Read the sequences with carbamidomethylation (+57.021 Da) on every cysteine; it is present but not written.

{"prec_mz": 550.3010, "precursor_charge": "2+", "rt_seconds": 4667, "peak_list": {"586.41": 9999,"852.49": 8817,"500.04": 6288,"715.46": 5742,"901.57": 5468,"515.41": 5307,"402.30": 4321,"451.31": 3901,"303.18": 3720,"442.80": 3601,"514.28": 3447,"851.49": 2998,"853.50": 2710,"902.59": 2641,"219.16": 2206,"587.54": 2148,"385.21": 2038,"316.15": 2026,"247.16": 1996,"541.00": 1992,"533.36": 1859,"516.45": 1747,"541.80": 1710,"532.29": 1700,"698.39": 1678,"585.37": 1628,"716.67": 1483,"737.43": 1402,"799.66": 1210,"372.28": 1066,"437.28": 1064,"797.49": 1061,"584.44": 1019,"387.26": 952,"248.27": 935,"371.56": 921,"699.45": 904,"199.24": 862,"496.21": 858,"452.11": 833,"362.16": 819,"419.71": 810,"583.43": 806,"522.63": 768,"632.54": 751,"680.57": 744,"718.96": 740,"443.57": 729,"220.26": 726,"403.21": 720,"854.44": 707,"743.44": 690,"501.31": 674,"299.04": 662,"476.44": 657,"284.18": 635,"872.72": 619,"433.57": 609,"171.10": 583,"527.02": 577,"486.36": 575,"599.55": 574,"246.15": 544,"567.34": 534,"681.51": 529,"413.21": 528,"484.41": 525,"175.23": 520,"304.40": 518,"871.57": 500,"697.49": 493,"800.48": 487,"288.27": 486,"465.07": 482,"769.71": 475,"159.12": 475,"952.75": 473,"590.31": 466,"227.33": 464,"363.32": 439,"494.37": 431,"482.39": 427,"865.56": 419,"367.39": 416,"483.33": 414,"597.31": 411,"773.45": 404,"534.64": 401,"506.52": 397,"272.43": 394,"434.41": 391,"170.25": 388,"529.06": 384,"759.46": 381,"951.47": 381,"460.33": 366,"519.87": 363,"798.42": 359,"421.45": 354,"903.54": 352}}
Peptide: TPWEALVGAR
How sure: 99%
PTMs: none
Elemental formula: C50H78N14O14
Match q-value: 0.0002
Protein: OmpA domain protein (MXAN_2090, Q1DAK4)
Taxon: Myxococcus xanthus
Measured neutral mass: 1098.587 Da
Residues the ladder does not order: none
Matched peaks: 175.23 is y1; 246.15 is y2; 303.18 is y3; 402.30 is y4; 515.41 is y5; 586.41 is y6; 715.46 is y7; 901.57 is y8; 451.31 is y8 2+; 500.04 is y9 2+; 199.24 is b2; 385.21 is b3; 514.28 is b4; 585.37 is b5; 698.39 is b6; 797.49 is b7; 697.49 is y7-H2O; 496.21 is b4-H2O; 567.34 is b5-H2O; 171.10 is a2; 486.36 is a4; 159.12 is Imm-W; 403.21 is y4 isotope; 516.45 is y5 isotope; 587.54 is y6 isotope; 699.45 is b6 isotope; 798.42 is b7 isotope; 902.59 is y8 isotope

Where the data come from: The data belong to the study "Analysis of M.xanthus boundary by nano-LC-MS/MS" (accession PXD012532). Organism(s): Myxococcus xanthus DK 1622. Proteomics of Myxococcus xanthus colony boundaries formed between wild-type DK1622 and the incompatible immunity mutant ΔMXAN_0049 on agar plates. Cells from the boundary zone are compared with cells from non-boundary interaction zones (DK1622 against DK1622 and ΔMXAN_0049 against ΔMXAN_0049), with three biological replicates each. Experimental condition: strain: DK1622; material: colony cells from interaction zone; medium: CTT agar (1.5%); pairing: wild type with wild type (non-boundary); genotype: wild type. Protein digestion was performed with trypsin. Spectra were recorded on LTQ Orbitrap Velos using CID fragmentation. Fragments were measured at unit resolution, so match them within 0.5 m/z.